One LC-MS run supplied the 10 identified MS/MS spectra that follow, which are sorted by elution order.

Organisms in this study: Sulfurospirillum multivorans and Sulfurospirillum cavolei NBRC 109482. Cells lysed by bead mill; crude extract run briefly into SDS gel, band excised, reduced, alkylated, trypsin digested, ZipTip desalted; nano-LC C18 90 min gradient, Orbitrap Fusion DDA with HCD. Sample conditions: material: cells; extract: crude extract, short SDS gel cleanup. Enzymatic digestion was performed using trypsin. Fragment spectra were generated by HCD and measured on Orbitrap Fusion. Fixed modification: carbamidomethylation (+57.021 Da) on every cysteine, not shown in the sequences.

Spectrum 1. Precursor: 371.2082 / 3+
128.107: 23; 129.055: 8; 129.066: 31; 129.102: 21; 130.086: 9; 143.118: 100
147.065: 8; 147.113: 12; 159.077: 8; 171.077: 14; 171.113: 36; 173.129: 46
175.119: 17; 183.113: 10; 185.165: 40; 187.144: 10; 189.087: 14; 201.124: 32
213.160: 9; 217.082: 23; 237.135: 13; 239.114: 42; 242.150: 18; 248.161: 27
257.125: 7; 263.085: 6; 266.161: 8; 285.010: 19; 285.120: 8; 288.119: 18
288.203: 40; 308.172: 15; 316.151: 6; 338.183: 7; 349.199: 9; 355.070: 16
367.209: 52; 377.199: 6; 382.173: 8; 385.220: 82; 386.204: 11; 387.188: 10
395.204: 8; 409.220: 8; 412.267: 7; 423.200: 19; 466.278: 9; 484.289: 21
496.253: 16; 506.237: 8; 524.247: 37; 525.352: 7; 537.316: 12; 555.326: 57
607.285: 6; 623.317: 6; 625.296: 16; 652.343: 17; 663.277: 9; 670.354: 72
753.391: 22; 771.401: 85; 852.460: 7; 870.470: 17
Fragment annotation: 147.113 = y1+ | 248.161 = y2+ | 385.220 = y3+ | 484.289 = y4+ | 555.326 = y5+ | 670.354 = y6+ | 771.401 = y7+ | 386.204 = y7++ | 870.470 = y8+ | 129.066 = b2+ | 242.150 = b3+ | 129.102 = y1-H2O+ | 130.086 = y1-NH3+ | 367.209 = y3-H2O+ | 466.278 = y4-H2O+ | 537.316 = y5-H2O+ | 652.343 = y6-H2O+ | 753.391 = y7-H2O+ | 377.199 = y7-H2O++ | 852.460 = y8-H2O+ | 143.118 = int(GI-CO) | 171.113 = int(GI) | 173.129 = int(VT-CO) | 183.113 = int(VT-H2O) | 185.165 = int(IV-CO) | 189.087 = int(TD-CO) | 201.124 = int(VT) | 213.160 = int(IV) | 217.082 = int(TD) | 237.135 = int(VH) | 239.114 = int(HT) | 288.119 = int(TDA) | 308.172 = int(AVH) | 316.151 = int(VTD) | 338.183 = int(VHT) | 387.188 = int(VTDA) | 409.220 = int(AVHT) | 423.200 = int(DAVH)
Interpretation: AGIVTDAVHTK
Assignment confidence: 0.99
Modified residues: none | Formula: C48H82N14O16 | Taxon: Sulfurospirillum multivorans

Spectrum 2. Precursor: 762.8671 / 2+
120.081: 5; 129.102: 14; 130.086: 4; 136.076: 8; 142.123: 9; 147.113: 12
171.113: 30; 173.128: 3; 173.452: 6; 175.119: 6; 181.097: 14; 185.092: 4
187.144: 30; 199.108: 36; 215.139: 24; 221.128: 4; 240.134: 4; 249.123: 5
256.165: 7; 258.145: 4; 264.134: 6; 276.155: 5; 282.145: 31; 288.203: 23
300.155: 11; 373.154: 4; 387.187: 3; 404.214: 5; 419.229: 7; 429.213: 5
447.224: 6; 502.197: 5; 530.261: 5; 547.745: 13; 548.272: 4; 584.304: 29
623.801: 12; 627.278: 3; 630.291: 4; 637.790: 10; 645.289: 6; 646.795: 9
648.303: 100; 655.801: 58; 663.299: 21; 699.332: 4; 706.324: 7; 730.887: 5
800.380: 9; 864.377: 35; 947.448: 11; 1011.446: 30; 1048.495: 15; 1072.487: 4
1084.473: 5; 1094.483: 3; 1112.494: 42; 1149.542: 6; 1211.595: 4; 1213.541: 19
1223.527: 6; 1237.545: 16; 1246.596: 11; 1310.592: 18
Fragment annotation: 147.113 = y1+ | 276.155 = y2+ | 404.214 = y3+ | 648.303 = y5+ | 864.377 = y7+ | 1011.446 = y8+ | 1112.494 = y9+ | 1213.541 = y10+ | 1310.592 = y11+ | 655.801 = y11++ | 706.324 = y12++ | 215.139 = b2+ | 129.102 = y1-H2O+ | 130.086 = y1-NH3+ | 258.145 = y2-H2O+ | 387.187 = y3-NH3+ | 584.304 = y5-CH4SO+ | 630.291 = y5-H2O+ | 699.332 = y6-CH4SO+ | 800.380 = y7-CH4SO+ | 947.448 = y8-CH4SO+ | 1048.495 = y9-CH4SO+ | 1094.483 = y9-H2O+ | 547.745 = y9-H2O++ | 1149.542 = y10-CH4SO+ | 1246.596 = y11-CH4SO+ | 623.801 = y11-CH4SO++ | 646.795 = y11-H2O++ | 187.144 = a2+ | 171.113 = int(TP-CO) | 181.097 = int(TP-H2O) | 199.108 = int(TP) | 221.128 = int(TF-CO) | 249.123 = int(TF) | 282.145 = int(TPT-H2O) | 300.155 = int(TPT) | 373.154 = int(PM[Oxidation]Q) | 447.224 = int(PTTF) | 502.197 = int(PM[Oxidation]QE) | 548.272 = int(PTTFT) | 663.299 = int(PTTFTD) | 120.081 = imm F
Interpretation: ITPTTFTDPM[Oxidation]QEK
Assignment confidence: 0.99
Modified residues: oxidation on M10 | Formula: C66H105N15O24S | Taxon: Sulfurospirillum multivorans

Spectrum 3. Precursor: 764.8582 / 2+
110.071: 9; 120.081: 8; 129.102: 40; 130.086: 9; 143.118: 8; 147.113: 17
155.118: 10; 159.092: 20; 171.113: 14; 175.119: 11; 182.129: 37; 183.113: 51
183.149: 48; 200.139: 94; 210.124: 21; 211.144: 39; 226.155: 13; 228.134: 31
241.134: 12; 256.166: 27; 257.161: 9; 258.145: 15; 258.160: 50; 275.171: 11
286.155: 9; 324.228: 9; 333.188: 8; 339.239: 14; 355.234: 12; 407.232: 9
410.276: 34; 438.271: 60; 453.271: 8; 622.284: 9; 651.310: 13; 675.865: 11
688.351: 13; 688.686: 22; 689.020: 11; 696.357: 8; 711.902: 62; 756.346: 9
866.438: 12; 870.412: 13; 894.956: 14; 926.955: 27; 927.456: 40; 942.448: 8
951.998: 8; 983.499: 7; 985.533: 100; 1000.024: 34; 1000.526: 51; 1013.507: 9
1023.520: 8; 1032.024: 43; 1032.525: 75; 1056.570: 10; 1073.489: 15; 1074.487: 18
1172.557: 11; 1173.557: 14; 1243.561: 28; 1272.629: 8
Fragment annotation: 147.113 = y1+ | 275.171 = y2+ | 651.310 = y5+ | 866.438 = y7+ | 1013.507 = y8+ | 1243.561 = y10+ | 622.284 = y10++ | 286.155 = b2+ | 129.102 = y1-H2O+ | 130.086 = y1-NH3+ | 257.161 = y2-H2O+ | 258.145 = y2-NH3+ | 258.160 = a2+ | 756.346 = precursor-NH3++ | 120.081 = imm F | 159.092 = imm W
Interpretation: WVDDFSKFNDQK
Assignment confidence: 0.90
Modified residues: none | Formula: C70H97N17O22

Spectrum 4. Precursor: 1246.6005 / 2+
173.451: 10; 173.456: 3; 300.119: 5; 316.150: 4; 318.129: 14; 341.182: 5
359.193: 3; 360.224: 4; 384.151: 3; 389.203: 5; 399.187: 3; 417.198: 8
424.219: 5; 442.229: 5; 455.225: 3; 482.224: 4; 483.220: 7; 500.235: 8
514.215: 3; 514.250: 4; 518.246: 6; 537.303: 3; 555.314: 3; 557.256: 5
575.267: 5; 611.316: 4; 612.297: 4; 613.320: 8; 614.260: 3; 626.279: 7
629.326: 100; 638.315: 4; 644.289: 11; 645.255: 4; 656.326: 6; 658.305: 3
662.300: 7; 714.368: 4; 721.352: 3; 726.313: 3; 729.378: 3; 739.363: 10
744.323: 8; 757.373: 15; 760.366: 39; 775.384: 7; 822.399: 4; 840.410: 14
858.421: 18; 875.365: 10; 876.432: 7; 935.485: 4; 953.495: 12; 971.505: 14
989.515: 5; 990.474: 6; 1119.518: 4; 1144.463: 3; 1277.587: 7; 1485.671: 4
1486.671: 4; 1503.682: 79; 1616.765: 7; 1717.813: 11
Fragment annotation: 360.224 = y3+ | 629.326 = y6+ | 760.366 = y7+ | 990.474 = y9+ | 1119.518 = y10+ | 1277.587 = y12+ | 1503.682 = y14+ | 1616.765 = y15+ | 1717.813 = y16+ | 318.129 = b3+ | 417.198 = b4+ | 518.246 = b5+ | 575.267 = b6+ | 662.300 = b7+ | 775.384 = b8+ | 876.432 = b9+ | 989.515 = b10+ | 611.316 = y6-H2O+ | 612.297 = y6-NH3+ | 1485.671 = y14-H2O+ | 300.119 = b3-H2O+ | 399.187 = b4-H2O+ | 500.235 = b5-H2O+ | 557.256 = b6-H2O+ | 644.289 = b7-H2O+ | 757.373 = b8-H2O+ | 858.421 = b9-H2O+ | 971.505 = b10-H2O+ | 389.203 = a4+ | 316.150 = int(TDV) | 359.193 = int(TGSI) | 384.151 = int(PGDN) | 483.220 = int(PGDNV) | 514.215 = int(PEGTE) | 645.255 = int(PEGTEM) | 1486.671 = y14-H2O+ isotope
Interpretation: TTDVTGSITLPEGTEMVMPGDNVK
Assignment confidence: 0.99
Modified residues: none | Formula: C104H174N26O40S2 | Taxon: Sulfurospirillum multivorans

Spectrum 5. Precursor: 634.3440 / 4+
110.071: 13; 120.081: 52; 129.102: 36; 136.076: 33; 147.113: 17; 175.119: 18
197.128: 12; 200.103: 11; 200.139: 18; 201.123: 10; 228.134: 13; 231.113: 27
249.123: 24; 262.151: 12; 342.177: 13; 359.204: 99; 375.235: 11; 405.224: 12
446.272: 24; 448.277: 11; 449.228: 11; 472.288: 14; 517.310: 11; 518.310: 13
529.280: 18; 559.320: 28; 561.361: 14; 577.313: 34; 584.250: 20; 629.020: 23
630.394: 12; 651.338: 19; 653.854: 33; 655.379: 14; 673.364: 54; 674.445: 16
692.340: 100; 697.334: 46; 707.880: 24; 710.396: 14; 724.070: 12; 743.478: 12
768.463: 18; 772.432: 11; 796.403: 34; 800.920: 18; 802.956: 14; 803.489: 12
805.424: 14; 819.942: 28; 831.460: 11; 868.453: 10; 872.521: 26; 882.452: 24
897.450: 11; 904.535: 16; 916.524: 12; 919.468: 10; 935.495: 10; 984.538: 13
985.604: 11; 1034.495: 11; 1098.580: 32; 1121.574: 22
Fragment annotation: 147.113 = y1+ | 517.310 = y4+ | 630.394 = y5+ | 743.478 = y6+ | 872.521 = y7+ | 985.604 = y8+ | 802.956 = y13++ | 916.524 = y15++ | 129.102 = y1-H2O+ | 1121.574 = b19-H2O++ | 249.123 = a2+ | 120.081 = imm F
Interpretation: EFAQNLNITKENFLELLNQKK
Assignment confidence: 0.90
Modified residues: none | Formula: C114H184N30O35 | Taxon: Sulfurospirillum multivorans

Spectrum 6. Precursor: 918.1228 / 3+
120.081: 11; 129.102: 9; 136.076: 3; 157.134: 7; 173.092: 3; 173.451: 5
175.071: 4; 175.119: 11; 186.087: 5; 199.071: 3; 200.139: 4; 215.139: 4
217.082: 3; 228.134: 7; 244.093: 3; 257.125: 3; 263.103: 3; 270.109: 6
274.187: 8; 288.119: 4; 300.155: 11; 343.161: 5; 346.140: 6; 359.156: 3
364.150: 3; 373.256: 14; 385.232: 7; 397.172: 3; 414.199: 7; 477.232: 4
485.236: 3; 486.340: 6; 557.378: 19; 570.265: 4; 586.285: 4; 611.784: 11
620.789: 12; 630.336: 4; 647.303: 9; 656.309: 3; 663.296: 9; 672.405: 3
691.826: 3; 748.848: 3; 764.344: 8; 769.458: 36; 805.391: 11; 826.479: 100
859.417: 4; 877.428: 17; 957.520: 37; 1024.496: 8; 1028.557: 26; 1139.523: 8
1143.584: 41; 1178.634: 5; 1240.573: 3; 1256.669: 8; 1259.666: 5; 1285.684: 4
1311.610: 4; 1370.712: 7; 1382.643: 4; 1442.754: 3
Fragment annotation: 175.119 = y1+ | 274.187 = y2+ | 373.256 = y3+ | 486.340 = y4+ | 557.378 = y5+ | 672.405 = y6+ | 769.458 = y7+ | 385.232 = y7++ | 826.479 = y8+ | 957.520 = y9+ | 1028.557 = y10+ | 1143.584 = y11+ | 1256.669 = y12+ | 1370.712 = y13+ | 175.071 = b2+ | 477.232 = b5+ | 663.296 = b7+ | 764.344 = b8+ | 877.428 = b9+ | 1024.496 = b10+ | 1139.523 = b11+ | 570.265 = b11++ | 1240.573 = b12+ | 620.789 = b12++ | 1311.610 = b13+ | 656.309 = b13++ | 1382.643 = b14+ | 691.826 = b14++ | 748.848 = b15++ | 805.391 = b16++ | 244.093 = b3-H2O+ | 859.417 = b9-H2O+ | 611.784 = b12-H2O++ | 647.303 = b13-H2O++ | 173.092 = int(TA) | 186.087 = int(AN) | 199.071 = int(DT-H2O) | 200.139 = int(NL-CO) | 215.139 = int(TL) | 217.082 = int(DT) | 228.134 = int(NL) | 257.125 = int(AAN) | 263.103 = int(FD) | 270.109 = int(GPD) | 288.119 = int(GET) | 300.155 = int(LDA) | 343.161 = int(NLD) | 346.140 = int(FDT-H2O) | 359.156 = int(DTAA) | 364.150 = int(FDT) | 414.199 = int(ANLD) | 120.081 = imm F
Interpretation: SSSSKGETLFDTAANLDAMGPDAIVVR
Assignment confidence: 0.99
Modified residues: none | Formula: C116H190N32O43S

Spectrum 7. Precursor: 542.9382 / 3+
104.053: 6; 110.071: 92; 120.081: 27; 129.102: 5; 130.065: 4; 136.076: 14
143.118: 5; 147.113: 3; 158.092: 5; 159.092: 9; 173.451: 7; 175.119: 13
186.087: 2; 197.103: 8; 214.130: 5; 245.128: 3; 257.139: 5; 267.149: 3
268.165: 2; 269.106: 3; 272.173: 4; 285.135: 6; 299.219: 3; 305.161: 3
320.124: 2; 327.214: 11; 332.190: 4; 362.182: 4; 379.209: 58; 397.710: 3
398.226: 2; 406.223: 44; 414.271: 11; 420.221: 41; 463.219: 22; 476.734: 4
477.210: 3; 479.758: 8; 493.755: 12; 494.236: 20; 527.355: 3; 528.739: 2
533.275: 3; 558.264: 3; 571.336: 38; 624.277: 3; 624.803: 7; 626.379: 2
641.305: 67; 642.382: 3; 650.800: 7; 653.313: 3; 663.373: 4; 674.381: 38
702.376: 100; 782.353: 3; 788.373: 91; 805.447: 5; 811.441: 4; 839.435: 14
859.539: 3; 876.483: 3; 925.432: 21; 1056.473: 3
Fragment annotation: 175.119 = y1+ | 379.209 = y3+ | 494.236 = y4+ | 641.305 = y5+ | 788.373 = y6+ | 925.432 = y7+ | 463.219 = y7++ | 1056.473 = y8+ | 528.739 = y8++ | 650.800 = y10++ | 214.130 = b2+ | 327.214 = b3+ | 571.336 = b5+ | 702.376 = b6+ | 839.435 = b7+ | 420.221 = b7++ | 493.755 = b8++ | 624.803 = b10++ | 653.313 = b11++ | 158.092 = y1-NH3+ | 305.161 = y2-NH3+ | 362.182 = y3-NH3+ | 477.210 = y4-NH3+ | 624.277 = y5-NH3+ | 197.103 = b2-NH3+ | 299.219 = a3+ | 674.381 = a6+ | 811.441 = a7+ | 245.128 = int(PF) | 257.139 = int(HF-CO) | 269.106 = int(MH) | 285.135 = int(HF) | 320.124 = int(FDG) | 104.053 = imm M | 110.071 = imm H | 120.081 = imm F
Interpretation: GRIPFMHFFDGFR
Assignment confidence: 0.99
Modified residues: none | Formula: C78H107N21O16S | Taxon: Sulfurospirillum multivorans

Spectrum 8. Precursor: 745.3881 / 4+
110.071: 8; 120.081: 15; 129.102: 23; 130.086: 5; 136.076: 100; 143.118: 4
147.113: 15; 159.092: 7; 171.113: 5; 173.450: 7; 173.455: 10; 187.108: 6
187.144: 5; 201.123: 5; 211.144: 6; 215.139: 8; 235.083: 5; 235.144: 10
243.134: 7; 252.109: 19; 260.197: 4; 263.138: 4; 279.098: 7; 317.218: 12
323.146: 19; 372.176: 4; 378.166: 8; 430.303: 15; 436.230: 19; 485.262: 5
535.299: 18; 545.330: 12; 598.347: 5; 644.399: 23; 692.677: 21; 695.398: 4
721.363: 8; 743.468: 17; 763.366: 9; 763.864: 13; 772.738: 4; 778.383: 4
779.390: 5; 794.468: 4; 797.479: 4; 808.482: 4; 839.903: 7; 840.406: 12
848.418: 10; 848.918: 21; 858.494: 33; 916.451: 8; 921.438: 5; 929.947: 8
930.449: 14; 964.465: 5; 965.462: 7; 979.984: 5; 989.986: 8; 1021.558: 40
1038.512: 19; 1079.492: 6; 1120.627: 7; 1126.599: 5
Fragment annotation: 147.113 = y1+ | 260.197 = y2+ | 317.218 = y3+ | 430.303 = y4+ | 545.330 = y5+ | 644.399 = y6+ | 743.468 = y7+ | 858.494 = y8+ | 1021.558 = y9+ | 1120.627 = y10+ | 252.109 = b2+ | 323.146 = b3+ | 436.230 = b4+ | 535.299 = b5+ | 721.363 = b7+ | 778.383 = b8+ | 964.465 = b9+ | 1079.492 = b10+ | 763.366 = b14++ | 848.418 = b16++ | 929.947 = b17++ | 129.102 = y1-H2O+ | 130.086 = y1-NH3+ | 235.083 = b2-NH3+ | 839.903 = b16-NH3++ | 921.438 = b17-NH3++ | 143.118 = int(LG-CO) | 171.113 = int(LG) | 235.144 = int(YV-CO) | 263.138 = int(YV) | 279.098 = int(YD) | 378.166 = int(VYD) | 110.071 = imm H | 120.081 = imm F | 136.076 = imm Y | 159.092 = imm W | 763.864 = b14++ isotope | 840.406 = b16-NH3++ isotope | 930.449 = b17++ isotope
Interpretation: NHALVGEGWDKFGNLGYVYDVVDIGLK
Assignment confidence: 0.90
Modified residues: none | Formula: C138H204N34O40 | Taxon: Sulfurospirillum multivorans

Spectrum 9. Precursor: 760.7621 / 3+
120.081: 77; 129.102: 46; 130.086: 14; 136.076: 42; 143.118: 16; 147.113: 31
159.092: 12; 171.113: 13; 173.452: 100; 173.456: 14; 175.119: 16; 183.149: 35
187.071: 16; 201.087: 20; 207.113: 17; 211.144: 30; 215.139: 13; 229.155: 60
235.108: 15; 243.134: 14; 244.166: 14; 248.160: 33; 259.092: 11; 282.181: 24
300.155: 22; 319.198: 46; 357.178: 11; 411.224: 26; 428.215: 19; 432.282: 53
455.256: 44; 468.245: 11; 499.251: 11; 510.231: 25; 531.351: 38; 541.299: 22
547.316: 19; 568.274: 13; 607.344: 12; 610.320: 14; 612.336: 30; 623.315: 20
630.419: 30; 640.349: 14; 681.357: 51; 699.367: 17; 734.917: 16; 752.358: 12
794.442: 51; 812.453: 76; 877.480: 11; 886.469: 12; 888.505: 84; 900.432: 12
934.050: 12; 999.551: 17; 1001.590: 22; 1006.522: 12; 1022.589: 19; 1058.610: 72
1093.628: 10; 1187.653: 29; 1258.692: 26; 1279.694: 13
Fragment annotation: 147.113 = y1+ | 248.160 = y2+ | 319.198 = y3+ | 432.282 = y4+ | 531.351 = y5+ | 630.419 = y6+ | 888.505 = y8+ | 1001.590 = y9+ | 1058.610 = y10+ | 1187.653 = y11+ | 1258.692 = y12+ | 734.917 = y14++ | 357.178 = b4+ | 428.215 = b5+ | 499.251 = b6+ | 612.336 = b7+ | 699.367 = b8+ | 812.453 = b9+ | 1022.589 = b11+ | 1093.628 = b12+ | 1279.694 = b14+ | 129.102 = y1-H2O+ | 130.086 = y1-NH3+ | 681.357 = b8-H2O+ | 794.442 = b9-H2O+ | 143.118 = int(GL-CO) | 171.113 = int(GL) | 183.149 = int(LP-CO) | 187.071 = int(EG) | 201.087 = int(AE) | 211.144 = int(LP) | 215.139 = int(LE-CO) | 243.134 = int(LE) | 259.092 = int(EE) | 282.181 = int(PLA) | 300.155 = int(EGL) | 411.224 = int(PLAE) | 468.245 = int(PLAEG) | 541.299 = int(PSTAAL)
Interpretation: APSTAALSLPLAEGLEEVVLATK
Assignment confidence: 0.98
Modified residues: none | Formula: C102H174N24O34 | Taxon: Sulfurospirillum multivorans

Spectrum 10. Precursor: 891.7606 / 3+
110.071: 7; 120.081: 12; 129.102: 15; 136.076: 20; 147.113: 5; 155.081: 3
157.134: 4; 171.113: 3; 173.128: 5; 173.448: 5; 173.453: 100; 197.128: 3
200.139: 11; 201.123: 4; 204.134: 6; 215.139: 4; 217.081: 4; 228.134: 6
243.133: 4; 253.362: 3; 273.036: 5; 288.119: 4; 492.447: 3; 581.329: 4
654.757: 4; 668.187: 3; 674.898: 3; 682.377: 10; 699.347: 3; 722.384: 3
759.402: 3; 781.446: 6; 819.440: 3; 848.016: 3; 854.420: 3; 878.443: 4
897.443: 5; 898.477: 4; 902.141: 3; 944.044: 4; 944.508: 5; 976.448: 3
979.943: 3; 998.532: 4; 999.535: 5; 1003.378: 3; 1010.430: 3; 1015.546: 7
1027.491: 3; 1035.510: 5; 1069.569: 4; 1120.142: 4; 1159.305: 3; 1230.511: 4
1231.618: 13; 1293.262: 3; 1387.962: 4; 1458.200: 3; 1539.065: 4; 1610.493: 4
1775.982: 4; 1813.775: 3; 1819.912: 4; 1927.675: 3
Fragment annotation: 147.113 = y1+ | 204.134 = y2+ | 581.329 = y5+ | 682.377 = y6+ | 781.446 = y7+ | 944.508 = y8+ | 1015.546 = y9+ | 1231.618 = y11+ | 722.384 = y13++ | 228.134 = b2+ | 1230.511 = b12+ | 129.102 = y1-H2O+ | 201.123 = y4-NH3++ | 200.139 = a2+ | 288.119 = int(SEA) | 136.076 = imm Y
Interpretation: NLYGTDMYGSGAVLSEAYVTYTLGK
Assignment confidence: 0.90
Modified residues: none | Formula: C120H181N27O40S | Taxon: Sulfurospirillum multivorans